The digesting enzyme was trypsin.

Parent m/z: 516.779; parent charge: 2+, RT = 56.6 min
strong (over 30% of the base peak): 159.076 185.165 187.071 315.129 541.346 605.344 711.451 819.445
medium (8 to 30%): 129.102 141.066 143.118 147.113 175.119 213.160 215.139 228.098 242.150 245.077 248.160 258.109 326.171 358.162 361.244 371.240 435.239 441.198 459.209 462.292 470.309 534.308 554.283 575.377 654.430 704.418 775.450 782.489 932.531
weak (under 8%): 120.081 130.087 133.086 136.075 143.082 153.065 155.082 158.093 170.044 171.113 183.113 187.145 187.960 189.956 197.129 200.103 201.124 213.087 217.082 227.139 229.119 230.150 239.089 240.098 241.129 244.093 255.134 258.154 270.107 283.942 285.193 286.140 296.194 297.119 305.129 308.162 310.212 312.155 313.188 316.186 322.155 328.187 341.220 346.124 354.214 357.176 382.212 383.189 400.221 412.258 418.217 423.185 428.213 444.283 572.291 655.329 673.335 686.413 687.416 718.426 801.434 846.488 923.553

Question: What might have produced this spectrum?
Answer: DAAGLAVLM(+15.99)R
How sure: 0.99

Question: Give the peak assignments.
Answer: 158.093 y1-17; 159.076 a2; 175.119 y1; 187.071 b2; 200.103 int AAG; 240.098 b3-18; 242.150 int AGL; 258.109 b3; 258.154 y2-64; 297.119 b4-18; 305.129 y2-17; 313.188 int AAGL; 315.129 b4; 322.155 y2; 341.220 int GLAV; 371.240 y3-64; 400.221 a5; 418.217 y3-17; 428.213 b5; 435.239 y3; 470.309 y4-64; 534.308 y4; 541.346 y5-64; 605.344 y5; 654.430 y6-64; 711.451 y7-64; 718.426 y6; 775.450 y7; 782.489 y8-64; 846.488 y8

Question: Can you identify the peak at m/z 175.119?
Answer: The ion observed at m/z 175.119 is y1. It represents the last residue (R), charge 1+.